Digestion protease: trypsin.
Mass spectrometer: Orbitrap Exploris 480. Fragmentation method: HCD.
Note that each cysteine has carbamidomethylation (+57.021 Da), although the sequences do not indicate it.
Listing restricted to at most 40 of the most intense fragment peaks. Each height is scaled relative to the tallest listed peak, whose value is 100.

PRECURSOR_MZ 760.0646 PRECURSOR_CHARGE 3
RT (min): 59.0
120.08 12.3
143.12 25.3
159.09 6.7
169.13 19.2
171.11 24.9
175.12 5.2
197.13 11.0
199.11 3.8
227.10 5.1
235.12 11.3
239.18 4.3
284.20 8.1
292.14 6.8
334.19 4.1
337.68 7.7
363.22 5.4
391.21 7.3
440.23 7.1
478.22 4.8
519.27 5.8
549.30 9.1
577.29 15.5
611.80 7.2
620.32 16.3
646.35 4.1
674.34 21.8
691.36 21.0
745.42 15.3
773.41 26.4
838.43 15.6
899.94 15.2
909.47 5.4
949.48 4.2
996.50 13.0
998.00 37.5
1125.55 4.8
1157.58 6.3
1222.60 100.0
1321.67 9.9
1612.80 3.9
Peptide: GLLPVWGPHVPESAFATCLAR (high)
Mods: only the fixed ones
Formula: C105H160N28O27S
Precursor mass error: -0.4 ppm
Backbone bonds with an ion: 15 of 20
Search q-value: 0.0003
Observed mass: 2277.172 Da
Specificity: one end was not made by the enzyme
Order not fixed by the main ion series: G1-L2, G7-H9, C18-A20
Peak labels:
120.08 → imm(F)
143.12 → a2
159.09 → imm(W)
169.13 → int PV-CO
171.11 → b2
175.12 → y1
197.13 → int PV
199.11 → int PE-CO
227.10 → int PE
235.12 → int PH
284.20 → b3
292.14 → int GPH
334.19 → int PHV
391.21 → int GPHV
440.23 → int PVWG
478.22 → int WGPH
519.27 → y4
611.80 → y11 2+
620.32 → y5
674.34 → int PVWGPH
691.36 → y6
838.43 → y7
899.94 → y16 2+
909.47 → y8
949.48 → y17 2+
996.50 → y9
998.00 → y18 2+
1125.55 → y10
1222.60 → y11
1321.67 → y12
1612.80 → y15